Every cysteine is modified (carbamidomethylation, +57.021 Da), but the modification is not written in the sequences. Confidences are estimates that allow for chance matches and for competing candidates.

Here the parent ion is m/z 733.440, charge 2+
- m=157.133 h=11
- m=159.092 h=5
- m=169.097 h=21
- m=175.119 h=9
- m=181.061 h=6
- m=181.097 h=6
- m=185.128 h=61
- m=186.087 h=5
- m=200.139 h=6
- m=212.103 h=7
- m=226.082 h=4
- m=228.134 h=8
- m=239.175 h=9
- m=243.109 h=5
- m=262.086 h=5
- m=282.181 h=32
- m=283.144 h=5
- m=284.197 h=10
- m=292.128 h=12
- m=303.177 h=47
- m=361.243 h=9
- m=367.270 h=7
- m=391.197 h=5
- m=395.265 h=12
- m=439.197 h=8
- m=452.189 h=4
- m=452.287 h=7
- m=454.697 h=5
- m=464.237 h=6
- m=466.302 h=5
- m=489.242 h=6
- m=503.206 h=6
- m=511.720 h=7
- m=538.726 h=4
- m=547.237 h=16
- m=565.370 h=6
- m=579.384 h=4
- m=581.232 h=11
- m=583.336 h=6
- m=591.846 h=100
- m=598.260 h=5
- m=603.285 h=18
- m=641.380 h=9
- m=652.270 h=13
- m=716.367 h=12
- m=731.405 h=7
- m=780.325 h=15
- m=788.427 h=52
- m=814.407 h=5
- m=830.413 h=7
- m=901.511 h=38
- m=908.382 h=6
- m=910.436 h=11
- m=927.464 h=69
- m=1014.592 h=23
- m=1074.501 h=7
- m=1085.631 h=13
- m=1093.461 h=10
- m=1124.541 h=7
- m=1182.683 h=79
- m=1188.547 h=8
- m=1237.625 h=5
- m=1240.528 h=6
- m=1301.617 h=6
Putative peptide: IAVPALLGNQQK(hib)K
ID confidence: low, 60%
Alternatives: IAVPALLGNQQKK(hib) - very low, 30%
The peaks do not settle the modification site.
Measured neutral mass: 1464.865 Da
Interpreted peaks, assuming the first:
y2: 361.243
y5: 731.405
y6: 788.427
y7: 901.511
y8: 1014.592
y9: 1085.631
y10: 1182.683
y10^2: 591.846
y11^2: 641.380
b2: 185.128
b3: 284.197
b5: 452.287
b6: 565.370
y10-NH3^2: 583.336
a2: 157.133
internal PA: 169.097
internal NQ: 243.109
internal PAL: 282.181
internal PALL: 395.265

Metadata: The peptides come from proteins digested with trypsin. Acquisition details: instrument Q Exactive HF, fragmentation HCD.